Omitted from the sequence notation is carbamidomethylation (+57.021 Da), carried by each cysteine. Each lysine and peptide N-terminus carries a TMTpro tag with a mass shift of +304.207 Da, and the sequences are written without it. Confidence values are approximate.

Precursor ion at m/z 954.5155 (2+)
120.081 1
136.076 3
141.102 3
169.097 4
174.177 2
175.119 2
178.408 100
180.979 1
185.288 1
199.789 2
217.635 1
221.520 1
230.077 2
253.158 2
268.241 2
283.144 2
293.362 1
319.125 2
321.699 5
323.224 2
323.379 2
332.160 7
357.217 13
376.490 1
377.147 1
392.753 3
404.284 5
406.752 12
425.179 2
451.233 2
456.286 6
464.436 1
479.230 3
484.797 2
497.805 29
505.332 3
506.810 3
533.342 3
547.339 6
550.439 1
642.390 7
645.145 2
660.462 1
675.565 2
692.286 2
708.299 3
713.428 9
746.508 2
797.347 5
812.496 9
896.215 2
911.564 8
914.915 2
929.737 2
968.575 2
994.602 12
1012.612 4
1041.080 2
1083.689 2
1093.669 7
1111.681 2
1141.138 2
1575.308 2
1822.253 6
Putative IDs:
1. VTHAVVTVPAYFNDA (99%)
Molecular formula: C82[13C]7H135N19[15N]2O25
Monoisotopic mass: 1907.0114 Da
Precursor error: +2.7 ppm
Share of listed intensity explained: 38%
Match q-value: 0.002
Protein match: Endoplasmic reticulum chaperone BiP (HSPA5, P11021)
Residues: 165-179
Taxon: Homo sapiens
Peptide ends: one end was not made by the enzyme
Residues the ladder does not order: P9-F12, N13-A15
Interpreted peaks: imm(F) 120.081, imm(Y) 136.076, y3 319.125, int PAY 332.160, int FND 377.147, b1 404.284, int PAYF 479.230, b7-H2O++ 497.805, b2 505.332, b7++ 506.810, b8-H2O++ 547.339, b3 642.390, int PAYFND 708.299, b4 713.428, y7 797.347, b5 812.496, b6 911.564, b7-H2O 994.602, b7 1012.612, a8 1083.689, b8-H2O 1093.669, b8 1111.681

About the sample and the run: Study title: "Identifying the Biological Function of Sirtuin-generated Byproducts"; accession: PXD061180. Sample species: Homo sapiens. Sample conditions: strain: HCT116; material: cell lysate; extract: soluble fraction after 48-58 °C heat gradient; multiplexed treatments: water control, O-acetyl-ADP-ribose, ADP-ribose, nicotinamide, NAD, AMP (1 mM each). Protein cleavage by trypsin. Instrument: Orbitrap Fusion Lumos; fragmentation: HCD.